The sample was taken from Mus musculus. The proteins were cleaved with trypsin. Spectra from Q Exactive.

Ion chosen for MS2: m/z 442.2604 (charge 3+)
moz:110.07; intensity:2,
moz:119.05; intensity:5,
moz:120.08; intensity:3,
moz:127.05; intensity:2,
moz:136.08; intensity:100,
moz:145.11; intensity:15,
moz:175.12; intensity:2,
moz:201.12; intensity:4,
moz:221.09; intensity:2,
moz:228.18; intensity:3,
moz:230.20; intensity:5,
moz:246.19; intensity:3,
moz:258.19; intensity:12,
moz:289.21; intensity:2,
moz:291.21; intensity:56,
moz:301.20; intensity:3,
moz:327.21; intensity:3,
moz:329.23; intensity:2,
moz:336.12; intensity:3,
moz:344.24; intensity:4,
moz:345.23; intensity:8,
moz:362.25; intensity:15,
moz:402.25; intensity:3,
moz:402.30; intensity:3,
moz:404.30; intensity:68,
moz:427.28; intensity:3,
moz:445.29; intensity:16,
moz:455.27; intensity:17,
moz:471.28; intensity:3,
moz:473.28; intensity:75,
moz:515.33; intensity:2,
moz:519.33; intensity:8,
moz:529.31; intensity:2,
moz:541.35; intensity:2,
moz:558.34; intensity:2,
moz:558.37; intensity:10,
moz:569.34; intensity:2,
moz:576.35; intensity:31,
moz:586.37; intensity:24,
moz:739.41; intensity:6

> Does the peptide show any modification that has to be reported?
Yes, report an iTRAQ 4-plex tag on the N-terminus and an iTRAQ 4-plex tag on K9.

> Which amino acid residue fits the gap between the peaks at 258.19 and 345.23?
The match is serine (S): gap 87.04, residue mass 87.03.

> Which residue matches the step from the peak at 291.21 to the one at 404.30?
Peak-to-peak difference 113.09; matches leucine or isoleucine (L/I), residue mass 113.08.

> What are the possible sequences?
(+144.10)-ISQLYGDLK(+144.10) [near certain, 99%]

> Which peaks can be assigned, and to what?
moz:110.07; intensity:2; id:?,
moz:119.05; intensity:5; id:?,
moz:120.08; intensity:3; id:?,
moz:127.05; intensity:2; id:?,
moz:136.08; intensity:100; id:imm Y,
moz:145.11; intensity:15; id:whole tag,
moz:175.12; intensity:2; id:?,
moz:201.12; intensity:4; id:?,
moz:221.09; intensity:2; id:YG internal,
moz:228.18; intensity:3; id:?,
moz:230.20; intensity:5; id:a1,
moz:246.19; intensity:3; id:?,
moz:258.19; intensity:12; id:b1,
moz:289.21; intensity:2; id:?,
moz:291.21; intensity:56; id:y1,
moz:301.20; intensity:3; id:?,
moz:327.21; intensity:3; id:b2-H2O,
moz:329.23; intensity:2; id:?,
moz:336.12; intensity:3; id:YGD internal,
moz:344.24; intensity:4; id:?,
moz:345.23; intensity:8; id:b2,
moz:362.25; intensity:15; id:?,
moz:402.25; intensity:3; id:?,
moz:402.30; intensity:3; id:?,
moz:404.30; intensity:68; id:y2,
moz:427.28; intensity:3; id:?,
moz:445.29; intensity:16; id:a3,
moz:455.27; intensity:17; id:b3-H2O,
moz:471.28; intensity:3; id:?,
moz:473.28; intensity:75; id:b3,
moz:515.33; intensity:2; id:?,
moz:519.33; intensity:8; id:y3,
moz:529.31; intensity:2; id:?,
moz:541.35; intensity:2; id:?,
moz:558.34; intensity:2; id:y4-H2O,
moz:558.37; intensity:10; id:a4,
moz:569.34; intensity:2; id:b4-NH3,
moz:576.35; intensity:31; id:y4,
moz:586.37; intensity:24; id:b4,
moz:739.41; intensity:6; id:y5

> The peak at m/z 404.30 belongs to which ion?
m/z 404.30 is assigned as y2, that is, the last 2 residues (LK), charge 1+.

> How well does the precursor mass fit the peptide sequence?
The m/z calculates to 442.2620, so the error is -3.6 ppm.

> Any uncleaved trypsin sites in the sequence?
None present.

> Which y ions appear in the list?
y1, y2, y3, y4 and y5.